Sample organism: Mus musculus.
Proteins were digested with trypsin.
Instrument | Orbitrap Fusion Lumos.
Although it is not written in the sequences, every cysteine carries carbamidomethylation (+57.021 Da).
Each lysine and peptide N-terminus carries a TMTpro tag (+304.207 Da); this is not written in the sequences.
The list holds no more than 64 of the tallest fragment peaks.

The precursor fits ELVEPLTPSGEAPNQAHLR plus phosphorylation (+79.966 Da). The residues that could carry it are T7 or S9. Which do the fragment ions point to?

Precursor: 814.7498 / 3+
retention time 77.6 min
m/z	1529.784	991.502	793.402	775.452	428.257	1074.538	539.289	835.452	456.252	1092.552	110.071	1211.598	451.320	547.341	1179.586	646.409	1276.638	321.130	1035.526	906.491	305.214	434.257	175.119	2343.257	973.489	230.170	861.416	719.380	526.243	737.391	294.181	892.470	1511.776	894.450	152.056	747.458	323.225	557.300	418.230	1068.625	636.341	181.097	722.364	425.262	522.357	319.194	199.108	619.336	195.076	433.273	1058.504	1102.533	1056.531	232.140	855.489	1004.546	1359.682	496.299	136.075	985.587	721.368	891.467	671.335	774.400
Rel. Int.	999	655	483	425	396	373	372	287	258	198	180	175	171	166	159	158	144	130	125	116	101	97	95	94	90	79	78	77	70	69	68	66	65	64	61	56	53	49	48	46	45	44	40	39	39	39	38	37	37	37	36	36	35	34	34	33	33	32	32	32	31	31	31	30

The answer is T7, corresponding to ELVEPLT(+79.97)PSGEAPNQAHLR. y11 at 1179.586 and y12 at 1276.638: consistent with T7, not with S9.

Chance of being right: 0.99
Labelled peaks: [(110.071, "immonium H"), (175.119, "y1"), (305.214, "whole tag"), (418.230, "y7(2+)"), (425.262, "y3"), (434.257, "b1"), (496.299, "y4"), (547.341, "b2"), (646.409, "b3"), (721.368, "y6-NH3"), (747.458, "a4"), (775.452, "b4"), (835.452, "y7"), (906.491, "y8"), (985.587, "b6"), (1035.526, "y9"), (1068.625, "b7-H3PO4"), (1074.538, "y10-H2O"), (1092.552, "y10"), (1179.586, "y11"), (1276.638, "y12"), (1359.682, "y13-H3PO4")]